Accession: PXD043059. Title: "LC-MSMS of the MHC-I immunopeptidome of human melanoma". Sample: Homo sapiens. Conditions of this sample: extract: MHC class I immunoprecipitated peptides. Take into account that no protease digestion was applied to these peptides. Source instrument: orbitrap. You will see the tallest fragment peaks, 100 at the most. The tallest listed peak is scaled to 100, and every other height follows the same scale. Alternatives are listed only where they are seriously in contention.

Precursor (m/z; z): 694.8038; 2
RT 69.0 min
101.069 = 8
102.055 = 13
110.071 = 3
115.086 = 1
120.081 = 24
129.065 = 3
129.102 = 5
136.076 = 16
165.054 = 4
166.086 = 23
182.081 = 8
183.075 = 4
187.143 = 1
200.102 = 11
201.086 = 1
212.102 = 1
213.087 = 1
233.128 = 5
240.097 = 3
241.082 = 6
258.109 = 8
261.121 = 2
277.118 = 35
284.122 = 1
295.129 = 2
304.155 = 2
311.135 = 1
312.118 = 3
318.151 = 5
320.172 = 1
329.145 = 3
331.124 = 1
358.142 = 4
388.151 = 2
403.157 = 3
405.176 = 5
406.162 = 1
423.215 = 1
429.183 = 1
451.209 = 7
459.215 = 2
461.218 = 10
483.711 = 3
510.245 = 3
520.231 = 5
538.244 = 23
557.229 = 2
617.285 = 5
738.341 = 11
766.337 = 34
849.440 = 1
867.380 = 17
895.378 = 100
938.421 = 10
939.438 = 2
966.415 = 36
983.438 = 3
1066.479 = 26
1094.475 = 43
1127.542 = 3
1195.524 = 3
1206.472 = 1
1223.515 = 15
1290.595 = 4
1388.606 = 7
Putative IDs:
#1 RYMSPMEAQEF	high
Calculated mass: 1387.5901 Da | Precursor error: +2.2 ppm | Residues whose order the peaks leave open: R1-Y2
Ion assignments:
895.378  b7
1094.475  b9
966.415  b8
277.118  y2-H2O
766.337  b6
1066.479  a9
120.081  F immonium
538.244  b4
166.086  y1
867.380  a7
136.076  Y immonium
1223.515  b10
102.055  E immonium
200.102  AQ internal
738.341  a6
938.421  a8
101.069  Q immonium
258.109  QE internal
451.209  b3
617.285  b5-H2O
318.151  b5 2+
405.176  y3-H2O
520.231  b4-H2O
183.075  EA-H2O internal
358.142  PME internal
329.145  EAQ internal
1195.524  a10
483.711  b8 2+
510.245  a4
240.097  QE-H2O internal
295.129  y2
423.215  a3
429.183  PMEA internal
320.172  b2
406.162  y3-NH3
201.086  EA internal
311.135  EAQ-H2O internal